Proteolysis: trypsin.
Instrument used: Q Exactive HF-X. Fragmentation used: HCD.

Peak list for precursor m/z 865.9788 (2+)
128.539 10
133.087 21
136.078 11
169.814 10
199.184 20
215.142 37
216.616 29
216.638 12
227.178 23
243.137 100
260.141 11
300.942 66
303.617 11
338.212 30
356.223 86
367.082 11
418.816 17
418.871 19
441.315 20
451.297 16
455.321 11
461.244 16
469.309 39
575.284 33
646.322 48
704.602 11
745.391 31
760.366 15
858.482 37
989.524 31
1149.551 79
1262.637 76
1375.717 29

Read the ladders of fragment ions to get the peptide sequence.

Precursor at m/z 865.9788 and 2+, hence neutral mass 1729.943 Da.

y ladder from the C-terminus, baseline water + proton = 19.018:
y? 461.244: +442.226 = a stretch that the mass alone does not identify
y? 575.284: +114.040 = N
y? 646.322: +71.038 = A
y? 745.391: +99.069 = V
y? 858.482: +113.091 = L/I
y? 989.524: +131.042 = M
y? 1149.551: +160.027 = C(+57.02)
y? 1262.637: +113.086 = L/I
y? 1375.717: +113.080 = L/I
The gap from the last y ion to the whole peptide (MH+) is 355.23, which corresponds to a stretch that the mass alone does not identify

b-ion ladder, read starting at the N-terminus, from a single proton (1.007):
b2 243.137: +242.130 = maybe E + L/I, or K + N; order not shown
b3 356.223: +113.086 = L/I
b4 469.309: +113.086 = L/I

These steps get as far as [242.130]LLLC(cam)MLVAN[442.226], leaving the gaps open. Each L may be isoleucine.

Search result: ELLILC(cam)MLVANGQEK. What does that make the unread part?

EL accounts for the 242.130 gap (calc. 242.127).
GQEK accounts for the 442.226 gap (calc. 442.218).
Its calculated mass is 1729.911 Da, and the precursor gives 1729.943.

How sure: 99%
What each peak is:
mz,ion
199.184,internal LL-CO
215.142,a2
227.178,internal LL
243.137,b2
338.212,b3-H2O
356.223,b3
441.315,a4
451.297,b4-H2O
461.244,y4
469.309,b4
575.284,y5
646.322,y6
745.391,y7
858.482,y8
989.524,y9
1149.551,y10
1262.637,y11
1375.717,y12